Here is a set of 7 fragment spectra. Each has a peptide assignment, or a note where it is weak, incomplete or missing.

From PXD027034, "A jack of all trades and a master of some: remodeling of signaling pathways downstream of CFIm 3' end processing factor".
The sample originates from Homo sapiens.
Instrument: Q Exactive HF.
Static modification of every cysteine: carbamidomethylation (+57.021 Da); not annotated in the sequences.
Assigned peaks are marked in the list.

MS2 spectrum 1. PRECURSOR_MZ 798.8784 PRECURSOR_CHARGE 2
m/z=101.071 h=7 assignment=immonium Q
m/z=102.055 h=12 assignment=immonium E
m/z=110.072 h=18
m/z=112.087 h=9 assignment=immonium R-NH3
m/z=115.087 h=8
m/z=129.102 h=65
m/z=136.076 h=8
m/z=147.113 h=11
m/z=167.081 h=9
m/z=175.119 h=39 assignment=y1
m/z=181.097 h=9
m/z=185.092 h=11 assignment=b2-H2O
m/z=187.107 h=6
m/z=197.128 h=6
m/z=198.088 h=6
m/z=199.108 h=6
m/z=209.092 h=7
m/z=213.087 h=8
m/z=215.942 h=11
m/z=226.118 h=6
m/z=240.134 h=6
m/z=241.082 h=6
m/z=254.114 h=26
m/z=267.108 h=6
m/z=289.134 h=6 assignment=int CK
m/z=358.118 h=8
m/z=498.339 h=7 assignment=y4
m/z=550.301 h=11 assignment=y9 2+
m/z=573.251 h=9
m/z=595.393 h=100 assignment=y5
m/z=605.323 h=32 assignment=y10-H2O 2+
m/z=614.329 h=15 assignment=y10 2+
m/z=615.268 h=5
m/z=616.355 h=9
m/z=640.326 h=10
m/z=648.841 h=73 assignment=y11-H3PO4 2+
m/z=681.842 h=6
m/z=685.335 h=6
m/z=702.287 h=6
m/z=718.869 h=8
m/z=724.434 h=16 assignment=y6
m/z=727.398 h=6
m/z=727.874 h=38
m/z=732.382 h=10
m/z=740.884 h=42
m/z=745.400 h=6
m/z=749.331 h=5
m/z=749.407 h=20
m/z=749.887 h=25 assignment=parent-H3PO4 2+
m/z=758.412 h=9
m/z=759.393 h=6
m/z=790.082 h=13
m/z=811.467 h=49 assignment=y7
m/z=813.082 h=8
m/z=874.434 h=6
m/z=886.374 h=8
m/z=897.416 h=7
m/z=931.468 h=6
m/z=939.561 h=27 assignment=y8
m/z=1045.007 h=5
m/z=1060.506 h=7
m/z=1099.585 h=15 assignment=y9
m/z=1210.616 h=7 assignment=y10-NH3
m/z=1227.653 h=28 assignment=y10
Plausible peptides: {"TTS[Phospho]QCKSEPPLLR": "85%", "T[Phospho]TSQCKSEPPLLR": "10%", "TT[Phospho]SQCKSEPPLLR": "5%"}
Localization is not certain.
Measured neutral mass: 1595.742 Da

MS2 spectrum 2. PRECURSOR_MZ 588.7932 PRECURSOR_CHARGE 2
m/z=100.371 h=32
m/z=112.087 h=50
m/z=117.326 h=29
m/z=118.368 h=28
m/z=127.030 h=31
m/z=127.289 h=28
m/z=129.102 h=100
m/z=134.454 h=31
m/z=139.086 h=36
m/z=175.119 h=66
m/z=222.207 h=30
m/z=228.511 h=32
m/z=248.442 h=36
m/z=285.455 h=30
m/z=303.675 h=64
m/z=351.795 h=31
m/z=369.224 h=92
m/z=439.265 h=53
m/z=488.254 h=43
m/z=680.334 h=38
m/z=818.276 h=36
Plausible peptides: none found
Measured neutral mass: 1175.572 Da

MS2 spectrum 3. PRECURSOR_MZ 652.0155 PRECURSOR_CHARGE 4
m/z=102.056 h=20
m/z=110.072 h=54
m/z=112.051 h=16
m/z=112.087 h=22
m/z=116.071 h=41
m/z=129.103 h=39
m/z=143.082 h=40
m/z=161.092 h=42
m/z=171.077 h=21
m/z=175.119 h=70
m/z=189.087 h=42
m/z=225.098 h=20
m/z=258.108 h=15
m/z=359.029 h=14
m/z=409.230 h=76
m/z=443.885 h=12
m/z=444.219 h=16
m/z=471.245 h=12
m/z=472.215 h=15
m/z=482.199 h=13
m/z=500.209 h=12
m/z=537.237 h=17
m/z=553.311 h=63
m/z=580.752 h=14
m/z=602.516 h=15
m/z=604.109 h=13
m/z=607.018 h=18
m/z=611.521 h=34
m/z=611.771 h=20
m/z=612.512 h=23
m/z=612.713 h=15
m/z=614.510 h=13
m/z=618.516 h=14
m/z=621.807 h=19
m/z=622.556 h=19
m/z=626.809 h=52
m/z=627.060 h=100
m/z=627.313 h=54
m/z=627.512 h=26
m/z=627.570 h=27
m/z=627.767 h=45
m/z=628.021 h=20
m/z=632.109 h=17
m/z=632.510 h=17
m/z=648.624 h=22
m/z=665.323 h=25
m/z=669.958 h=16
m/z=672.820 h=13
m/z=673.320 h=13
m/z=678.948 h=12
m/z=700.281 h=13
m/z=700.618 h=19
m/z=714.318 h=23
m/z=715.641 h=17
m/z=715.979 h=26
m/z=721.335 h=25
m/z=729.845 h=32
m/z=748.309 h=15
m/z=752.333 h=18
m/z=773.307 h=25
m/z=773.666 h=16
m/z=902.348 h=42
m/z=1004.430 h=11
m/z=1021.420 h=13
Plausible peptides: no confident match
Measured neutral mass: 2604.033 Da

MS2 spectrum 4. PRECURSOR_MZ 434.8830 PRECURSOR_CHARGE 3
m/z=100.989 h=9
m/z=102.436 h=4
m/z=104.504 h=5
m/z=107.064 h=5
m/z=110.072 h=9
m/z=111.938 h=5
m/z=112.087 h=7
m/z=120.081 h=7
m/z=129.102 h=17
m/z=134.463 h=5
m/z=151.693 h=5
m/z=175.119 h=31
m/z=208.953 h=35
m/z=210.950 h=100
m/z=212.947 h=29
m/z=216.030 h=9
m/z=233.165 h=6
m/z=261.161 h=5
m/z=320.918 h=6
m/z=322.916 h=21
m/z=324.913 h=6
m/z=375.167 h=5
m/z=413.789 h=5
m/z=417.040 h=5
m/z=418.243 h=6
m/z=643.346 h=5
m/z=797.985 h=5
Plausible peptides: no reliable match
Measured neutral mass: 1301.627 Da

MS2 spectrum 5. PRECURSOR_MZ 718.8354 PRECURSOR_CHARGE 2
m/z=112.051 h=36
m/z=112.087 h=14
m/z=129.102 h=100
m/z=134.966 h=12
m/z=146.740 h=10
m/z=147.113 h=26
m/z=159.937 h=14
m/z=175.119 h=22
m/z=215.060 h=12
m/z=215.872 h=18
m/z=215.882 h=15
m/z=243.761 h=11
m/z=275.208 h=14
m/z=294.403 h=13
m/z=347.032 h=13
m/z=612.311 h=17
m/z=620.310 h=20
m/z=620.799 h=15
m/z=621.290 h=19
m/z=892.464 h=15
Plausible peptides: not identified
Measured neutral mass: 1435.656 Da

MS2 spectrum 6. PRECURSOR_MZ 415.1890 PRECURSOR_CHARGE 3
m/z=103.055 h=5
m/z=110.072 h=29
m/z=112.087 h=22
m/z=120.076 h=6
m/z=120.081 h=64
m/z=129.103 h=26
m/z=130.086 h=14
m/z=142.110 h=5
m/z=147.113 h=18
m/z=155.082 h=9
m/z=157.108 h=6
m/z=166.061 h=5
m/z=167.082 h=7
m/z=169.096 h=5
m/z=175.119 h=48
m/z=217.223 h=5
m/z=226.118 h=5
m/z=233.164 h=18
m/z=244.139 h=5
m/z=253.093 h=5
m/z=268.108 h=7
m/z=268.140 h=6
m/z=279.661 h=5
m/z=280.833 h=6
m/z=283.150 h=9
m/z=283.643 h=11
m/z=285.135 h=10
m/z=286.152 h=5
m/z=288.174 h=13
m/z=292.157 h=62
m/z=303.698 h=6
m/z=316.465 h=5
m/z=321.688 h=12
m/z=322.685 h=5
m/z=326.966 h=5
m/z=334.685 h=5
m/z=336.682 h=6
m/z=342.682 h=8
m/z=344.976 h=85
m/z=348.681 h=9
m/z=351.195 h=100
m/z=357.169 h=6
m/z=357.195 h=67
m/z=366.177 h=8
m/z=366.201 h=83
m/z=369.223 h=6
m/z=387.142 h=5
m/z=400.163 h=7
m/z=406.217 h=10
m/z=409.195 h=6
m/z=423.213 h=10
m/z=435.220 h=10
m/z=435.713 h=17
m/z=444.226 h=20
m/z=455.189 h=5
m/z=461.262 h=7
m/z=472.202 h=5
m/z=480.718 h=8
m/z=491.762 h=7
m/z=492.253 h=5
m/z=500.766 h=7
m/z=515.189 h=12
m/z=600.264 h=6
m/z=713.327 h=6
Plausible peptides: no peptide assigned
Measured neutral mass: 1242.545 Da

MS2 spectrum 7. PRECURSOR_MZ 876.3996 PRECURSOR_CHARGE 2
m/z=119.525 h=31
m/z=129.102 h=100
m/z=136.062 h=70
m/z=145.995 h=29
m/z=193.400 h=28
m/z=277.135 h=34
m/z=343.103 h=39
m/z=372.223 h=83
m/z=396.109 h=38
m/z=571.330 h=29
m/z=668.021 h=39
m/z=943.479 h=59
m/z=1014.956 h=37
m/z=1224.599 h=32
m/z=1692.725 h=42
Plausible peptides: no peptide assigned
Measured neutral mass: 1750.785 Da